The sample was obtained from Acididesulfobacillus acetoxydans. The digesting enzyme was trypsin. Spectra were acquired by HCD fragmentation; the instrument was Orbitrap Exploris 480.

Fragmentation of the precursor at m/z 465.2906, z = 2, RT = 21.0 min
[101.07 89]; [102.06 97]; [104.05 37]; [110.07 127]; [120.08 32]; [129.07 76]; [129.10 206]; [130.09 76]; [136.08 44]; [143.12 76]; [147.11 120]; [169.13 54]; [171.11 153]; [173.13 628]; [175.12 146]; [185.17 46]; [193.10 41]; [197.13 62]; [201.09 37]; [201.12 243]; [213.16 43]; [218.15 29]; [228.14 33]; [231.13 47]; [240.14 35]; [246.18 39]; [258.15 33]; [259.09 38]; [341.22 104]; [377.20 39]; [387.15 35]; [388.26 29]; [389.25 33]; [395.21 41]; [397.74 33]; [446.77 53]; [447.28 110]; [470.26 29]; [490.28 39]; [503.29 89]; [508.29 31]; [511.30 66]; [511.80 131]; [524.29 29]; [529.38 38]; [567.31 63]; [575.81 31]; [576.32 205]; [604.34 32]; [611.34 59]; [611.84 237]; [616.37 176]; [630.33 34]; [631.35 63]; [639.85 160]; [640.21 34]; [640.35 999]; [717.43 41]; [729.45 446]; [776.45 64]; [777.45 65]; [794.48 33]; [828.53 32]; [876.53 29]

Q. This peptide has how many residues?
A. Length: 8 residues.

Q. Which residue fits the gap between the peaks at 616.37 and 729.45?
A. Gap 113.08: leucine or isoleucine (L/I), residue mass 113.08.

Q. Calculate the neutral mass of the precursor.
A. A neutral mass of 928.567 Da follows from (m/z − 1.00728) × 2.

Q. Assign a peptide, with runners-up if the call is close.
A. TVILNLEK
Chance of being right: 99%

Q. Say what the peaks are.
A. 102.06 is imm E, 129.10 is y1-H2O, 130.09 is y1-NH3, 147.11 is y1, 173.13 is a2, 201.12 is b2, 258.15 is y2-H2O, 341.22 is int ILN, 389.25 is y3, 470.26 is int LNLE, 503.29 is y4, 616.37 is y5, 729.45 is y6, 828.53 is y7

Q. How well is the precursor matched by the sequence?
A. The theoretical value, m/z 465.2869, yields a relative error of +7.9 ppm.

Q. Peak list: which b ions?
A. b2.